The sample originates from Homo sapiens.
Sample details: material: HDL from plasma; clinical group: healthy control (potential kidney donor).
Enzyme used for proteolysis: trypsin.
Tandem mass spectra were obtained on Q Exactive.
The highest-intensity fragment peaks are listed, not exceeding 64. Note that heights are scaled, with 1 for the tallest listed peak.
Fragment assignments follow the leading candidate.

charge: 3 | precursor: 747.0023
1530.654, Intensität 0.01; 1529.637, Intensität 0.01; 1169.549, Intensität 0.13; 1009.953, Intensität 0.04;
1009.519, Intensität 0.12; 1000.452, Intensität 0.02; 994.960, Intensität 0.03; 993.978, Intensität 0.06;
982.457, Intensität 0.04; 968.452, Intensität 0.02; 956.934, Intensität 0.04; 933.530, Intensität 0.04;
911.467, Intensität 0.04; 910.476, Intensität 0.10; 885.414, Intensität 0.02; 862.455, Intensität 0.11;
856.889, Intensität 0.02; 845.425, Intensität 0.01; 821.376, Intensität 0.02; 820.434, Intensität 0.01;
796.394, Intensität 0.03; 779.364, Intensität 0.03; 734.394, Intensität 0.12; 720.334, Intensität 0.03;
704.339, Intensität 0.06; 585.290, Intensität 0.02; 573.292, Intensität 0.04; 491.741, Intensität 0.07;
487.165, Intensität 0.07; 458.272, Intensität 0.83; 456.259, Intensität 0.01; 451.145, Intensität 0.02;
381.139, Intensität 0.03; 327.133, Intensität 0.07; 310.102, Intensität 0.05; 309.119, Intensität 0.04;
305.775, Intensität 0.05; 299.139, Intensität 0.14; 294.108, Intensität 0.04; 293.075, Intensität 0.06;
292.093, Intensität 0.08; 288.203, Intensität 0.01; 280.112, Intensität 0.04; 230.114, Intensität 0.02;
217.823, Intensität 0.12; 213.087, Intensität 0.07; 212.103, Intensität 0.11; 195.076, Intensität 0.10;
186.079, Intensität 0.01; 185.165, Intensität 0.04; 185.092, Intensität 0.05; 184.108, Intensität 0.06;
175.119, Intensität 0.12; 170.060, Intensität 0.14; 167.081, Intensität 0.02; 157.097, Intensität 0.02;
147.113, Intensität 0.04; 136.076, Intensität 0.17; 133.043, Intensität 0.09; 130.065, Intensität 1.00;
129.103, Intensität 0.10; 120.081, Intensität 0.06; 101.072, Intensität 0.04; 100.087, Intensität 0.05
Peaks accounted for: y1 175.12, y4 458.27, y5 573.29, y6 704.34, y8 968.45, y13(2+) 856.89, y15(2+) 956.93, b2 212.10, b3 327.13, b7 796.39, b2-NH3 195.08, b3-H2O 309.12, b3-NH3 310.10, b4-NH3 381.14, b7-NH3 779.36, a2 184.11, a3 299.14, imm C(cam) 133.04, imm Y 136.08
Best hit: NPDAEIRPW[+31.9898]C[+57.0215]YTMDPSVR
Certainty: 85%
Other contenders: none
PTMs: dioxidation on W9 and carbamidomethylation on C10
Chemical formula: C95H143N27O32S2
Monoisotopic mass: 2237.9834 Da
Error: +0.8 ppm
Bonds covered: 9 of 17
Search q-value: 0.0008
From protein: Apolipoprotein(a) (LPA, P08519)
Neutral mass: 2237.985 Da
Order not fixed by the main ion series: N1-P2, A4-E5, I6-R7, P8-C10, Y11-T12, P15-V17